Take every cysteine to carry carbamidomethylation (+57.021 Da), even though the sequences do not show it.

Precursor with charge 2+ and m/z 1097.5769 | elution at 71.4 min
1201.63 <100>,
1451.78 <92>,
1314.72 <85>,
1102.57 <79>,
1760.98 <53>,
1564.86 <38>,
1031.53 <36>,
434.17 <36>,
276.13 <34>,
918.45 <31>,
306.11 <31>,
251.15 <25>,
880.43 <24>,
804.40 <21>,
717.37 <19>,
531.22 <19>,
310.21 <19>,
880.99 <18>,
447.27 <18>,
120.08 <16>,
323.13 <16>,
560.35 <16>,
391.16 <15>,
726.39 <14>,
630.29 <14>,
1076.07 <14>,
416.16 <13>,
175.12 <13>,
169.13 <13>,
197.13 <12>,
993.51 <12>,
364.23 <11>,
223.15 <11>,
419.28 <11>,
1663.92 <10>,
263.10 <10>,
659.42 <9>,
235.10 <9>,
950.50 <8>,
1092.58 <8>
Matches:
- [Carbamyl]-DFQPVLHLVALNSPLSGGMR	99%
Modifications: carbamylation on the N-terminus
Monoisotopic mass: 2193.1365 Da
Mass error: +1.3 ppm
Explained intensity: 92%
Protein: Collagen alpha-1(XVIII) chain (COL18A1, P39060)
Residues: 1576-1595
Protein's organism: Homo sapiens
Annotated peaks:
1201.63 <100> = y12+,
1451.78 <92> = y14+,
1314.72 <85> = y13+,
1102.57 <79> = y11+,
1760.98 <53> = y17+,
1564.86 <38> = y15+,
1031.53 <36> = y10+,
434.17 <36> = b3+,
276.13 <34> = int FQ,
918.45 <31> = y9+,
306.11 <31> = b2+,
251.15 <25> = int LH,
880.43 <24> = b7+,
804.40 <21> = y8+,
717.37 <19> = y7+,
531.22 <19> = b4+,
310.21 <19> = int PVL,
880.99 <18> = y17++,
447.27 <18> = int PVLH,
120.08 <16> = imm. F,
323.13 <16> = unknown,
560.35 <16> = int PVLHL,
391.16 <15> = unknown,
726.39 <14> = y14++,
630.29 <14> = b5+,
1076.07 <14> = unknown,
416.16 <13> = b3-H2O+,
175.12 <13> = y1+,
169.13 <13> = int PV-CO,
197.13 <12> = int PV,
993.51 <12> = b8+,
364.23 <11> = int LHL,
223.15 <11> = int LH-CO,
419.28 <11> = unknown,
1663.92 <10> = y16+,
263.10 <10> = unknown,
659.42 <9> = int PVLHLV,
235.10 <9> = unknown,
950.50 <8> = unknown,
1092.58 <8> = b9+

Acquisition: The sample is from Homo sapiens. The sample: clinical group: histologically normal; time: fetal; material: testis; extract: basic reversed-phase peptide fractionation; method: basic reversed-phase fractionation, LTQ Orbitrap Elite; fraction: 03. Digestion: trypsin. Fragmentation was carried out by HCD.